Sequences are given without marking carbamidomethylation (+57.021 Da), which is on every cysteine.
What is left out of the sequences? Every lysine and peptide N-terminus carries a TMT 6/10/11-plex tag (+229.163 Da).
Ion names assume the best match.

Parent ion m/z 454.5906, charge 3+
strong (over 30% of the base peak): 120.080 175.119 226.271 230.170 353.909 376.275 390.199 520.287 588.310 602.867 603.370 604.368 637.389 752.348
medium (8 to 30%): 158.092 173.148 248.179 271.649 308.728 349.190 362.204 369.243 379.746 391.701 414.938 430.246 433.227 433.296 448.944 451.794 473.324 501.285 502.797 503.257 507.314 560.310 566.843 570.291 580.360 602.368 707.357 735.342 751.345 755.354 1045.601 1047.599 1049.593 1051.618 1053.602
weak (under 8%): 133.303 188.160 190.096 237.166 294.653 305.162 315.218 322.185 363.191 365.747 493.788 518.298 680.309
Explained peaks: 376.28 = y1, 433.30 = y2, 580.36 = y3, 637.39 = y4, 430.25 = b2, 501.29 = b3, 588.31 = b4, 363.19 = b5^2, 391.70 = b6^2, 707.36 = b5-H2O, 120.08 = immonium F, 230.17 = whole tag
Peptide call: EAASHGFGK [secure]
Modified residues: only the fixed ones
Calculated mass: 1360.7505 Da
Precursor mass error: -0.4 ppm
Share of listed intensity explained: 30%
Bond coverage: 7 of 8
Protein: Breast cancer type 2 susceptibility protein (BRCA2, P51587)
Location: 260-268
Observed mass: 1360.750 Da
Stretches of unproven order: E1-A2

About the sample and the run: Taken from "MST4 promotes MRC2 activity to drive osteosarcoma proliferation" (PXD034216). The sample was taken from Homo sapiens. The sample: strain: SaOS-2; material: osteosarcoma cells; tmt mix: MST4 overexpression and empty vector control, three replicates each. The digesting enzyme was trypsin. Mass spectrometer Orbitrap Fusion, fragmentation HCD.